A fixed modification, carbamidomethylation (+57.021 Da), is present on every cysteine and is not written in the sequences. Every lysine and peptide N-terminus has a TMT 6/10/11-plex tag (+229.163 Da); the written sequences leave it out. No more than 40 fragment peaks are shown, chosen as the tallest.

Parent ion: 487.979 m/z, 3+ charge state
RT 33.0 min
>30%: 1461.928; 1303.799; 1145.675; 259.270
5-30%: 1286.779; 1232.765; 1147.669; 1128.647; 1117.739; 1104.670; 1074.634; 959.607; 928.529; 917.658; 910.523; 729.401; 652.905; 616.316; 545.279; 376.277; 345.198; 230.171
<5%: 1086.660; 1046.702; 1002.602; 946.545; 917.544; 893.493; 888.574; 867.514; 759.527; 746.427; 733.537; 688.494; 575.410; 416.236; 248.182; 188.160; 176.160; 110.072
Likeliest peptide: DAEALKK - 0.90
Calculated mass: 1460.9171 Da | Matched intensity: 32% | Bond coverage: 6 of 6 | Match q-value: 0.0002 | Residues the ladder does not order: none
Identified fragments: 230.171: whole tag, 345.198: b1+, 376.277: y1+, 416.236: b2+, 545.279: b3+, 616.316: b4+, 729.401: b5+, 733.537: y2+, 917.658: y4+, 1046.702: y5+, 1086.660: b6+, 1117.739: y6+, 1461.928: p+

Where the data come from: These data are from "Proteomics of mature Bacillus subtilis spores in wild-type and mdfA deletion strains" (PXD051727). The sample originates from Bacillus subtilis PY79. The enzyme used for digestion was trypsin. Spectrometer: Orbitrap Fusion.